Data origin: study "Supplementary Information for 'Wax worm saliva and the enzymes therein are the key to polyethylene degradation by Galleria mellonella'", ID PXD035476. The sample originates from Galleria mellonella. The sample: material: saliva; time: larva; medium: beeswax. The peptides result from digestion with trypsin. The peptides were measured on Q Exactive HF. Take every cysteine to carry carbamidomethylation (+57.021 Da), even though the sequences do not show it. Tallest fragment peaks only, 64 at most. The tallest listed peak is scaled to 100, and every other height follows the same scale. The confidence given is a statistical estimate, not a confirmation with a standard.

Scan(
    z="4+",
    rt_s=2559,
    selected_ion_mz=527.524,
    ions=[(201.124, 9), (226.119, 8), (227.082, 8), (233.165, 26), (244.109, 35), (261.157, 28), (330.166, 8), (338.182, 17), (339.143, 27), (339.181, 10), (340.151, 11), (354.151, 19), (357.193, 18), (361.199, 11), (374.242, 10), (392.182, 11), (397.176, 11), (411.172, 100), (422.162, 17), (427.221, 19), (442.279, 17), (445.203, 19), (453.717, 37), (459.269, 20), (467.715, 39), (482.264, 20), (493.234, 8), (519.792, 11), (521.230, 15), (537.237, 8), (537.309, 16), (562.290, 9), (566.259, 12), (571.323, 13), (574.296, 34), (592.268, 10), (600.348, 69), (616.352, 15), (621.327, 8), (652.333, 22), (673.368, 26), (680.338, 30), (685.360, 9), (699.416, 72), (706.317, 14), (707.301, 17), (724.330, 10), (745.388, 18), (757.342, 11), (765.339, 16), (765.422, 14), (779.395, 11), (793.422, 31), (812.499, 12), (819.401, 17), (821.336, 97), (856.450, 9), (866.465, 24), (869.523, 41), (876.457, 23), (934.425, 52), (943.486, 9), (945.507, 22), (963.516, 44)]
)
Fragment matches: y2 +NK (261.157), y3 +L (374.242), y4 +Y (537.309), y5 +D (652.333), y6 +L (765.422), y7 +T (866.465), y8 +P (963.516), y8++ (482.264), b3 +M(+15.99)HH (422.162), b4 +V (521.230), b5 +A (592.268), b6 +D (707.301), b6++ (354.151), b7 +N (821.336), b7++ (411.172), b8 +I (934.425), b8++ (467.715), y8-H2O (945.507), b7-CH4SO (757.342), a4 (493.234), int TLD (330.166), int LDY (392.182), int PTLD (427.221)
Suggested sequence: M(+15.99)HHVADNIPIPTLDYLNK
Posterior probability: 95%
Other candidates: none
Formula: C94H147N25O28S
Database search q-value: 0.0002
Residues whose order the peaks leave open: M1-H3, P9-I10, N17-K18
Likely co-fragmented peptide: WGIVGTPLGR (2+, m/z 528.31): b2 (244.109), b3 (357.193), y4 (442.279), y6 (600.348), y7 (699.416), y8 (812.499), y9 (869.523)